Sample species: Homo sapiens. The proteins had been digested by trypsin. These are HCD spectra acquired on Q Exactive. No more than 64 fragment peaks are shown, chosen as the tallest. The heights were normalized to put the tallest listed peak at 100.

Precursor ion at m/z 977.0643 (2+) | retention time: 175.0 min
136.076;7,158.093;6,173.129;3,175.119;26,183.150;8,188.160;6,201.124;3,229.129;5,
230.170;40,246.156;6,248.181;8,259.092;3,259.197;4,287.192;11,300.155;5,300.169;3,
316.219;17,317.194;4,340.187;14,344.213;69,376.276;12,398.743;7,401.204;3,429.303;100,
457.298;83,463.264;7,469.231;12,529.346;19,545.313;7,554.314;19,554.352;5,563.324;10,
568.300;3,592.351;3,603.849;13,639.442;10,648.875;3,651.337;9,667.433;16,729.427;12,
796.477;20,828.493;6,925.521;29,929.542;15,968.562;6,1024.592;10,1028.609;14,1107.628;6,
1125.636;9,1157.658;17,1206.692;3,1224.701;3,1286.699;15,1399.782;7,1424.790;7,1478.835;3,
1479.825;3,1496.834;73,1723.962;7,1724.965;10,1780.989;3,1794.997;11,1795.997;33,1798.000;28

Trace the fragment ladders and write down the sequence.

The 2+ precursor at m/z 977.0643 corresponds to a neutral mass of 1952.114 Da.

Start at 19.018 (water plus a proton) and follow the y series from the C-terminus:
y1 175.119: +156.101 = R
y2 246.156: +71.037 = A
y3 317.194: +71.038 = A
y5 529.346: +212.152 = a gap that may be L/I + V (this step gives no order)
y7 729.427: +200.081 = a gap that may be A + E (this step gives no order)
y8 828.493: +99.066 = V
y9 929.542: +101.049 = T
y10 1028.609: +99.067 = V
y11 1157.658: +129.049 = E
y12 1286.699: +129.041 = E
y13 1399.782: +113.083 = L/I
y14 1496.834: +97.052 = P
Mass difference, last y ion to MH+: 456.29 = a gap that may be A + R, or L/I + N, or Q + V, after taking off the terminal +229.16 (this step gives no order)

Reading the b ions from the N-terminus, with a proton (1.007) as the start:
b1 287.192: +286.185 = G with the terminal +229.16
b2 344.213: +57.021 = G
b3 457.298: +113.085 = L/I
b4 554.352: +97.054 = P
b5 667.433: +113.081 = L/I
b6 796.477: +129.044 = E
b7 925.521: +129.044 = E
b8 1024.592: +99.071 = V
b9 1125.636: +101.044 = T
b10 1224.701: +99.065 = V
b12 1424.790: +200.089 = a gap that may be A + E (this step gives no order)

From these steps alone: [TMT6plex]-GGLPLEEVTV(200.089 Da)(212.152 Da)AAR. I and L are not distinguished.

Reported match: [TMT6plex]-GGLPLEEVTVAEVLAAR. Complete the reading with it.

AE accounts for the 200.089 gap (calc. 200.080).
VL accounts for the 212.152 gap (calc. 212.152).
Total: 1952.115 Da calculated, 1952.114 Da from the precursor.

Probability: 0.99
Fragment matches:
175.119: y1
246.156: y2
317.194: y3
529.346: y5
729.427: y7
828.493: y8
929.542: y9
1028.609: y10
1157.658: y11
1286.699: y12
1399.782: y13
1496.834: y14
287.192: b1
344.213: b2
457.298: b3
554.352: b4
667.433: b5
796.477: b6
925.521: b7
1024.592: b8
1125.636: b9
1224.701: b10
1424.790: b12
158.093: y1-NH3
229.129: y2-NH3
300.169: y3-NH3
1478.835: y14-H2O
1107.628: b9-H2O
1206.692: b10-H2O
259.197: a1
316.219: a2
429.303: a3
639.442: a5
968.562: p-NH3²⁺
173.129: internal VT-CO
201.124: internal VT
259.092: internal EE
300.155: internal VAE
340.187: internal PLE
401.204: internal TVAE
469.231: internal PLEE
568.300: internal PLEEV
230.170: intact tag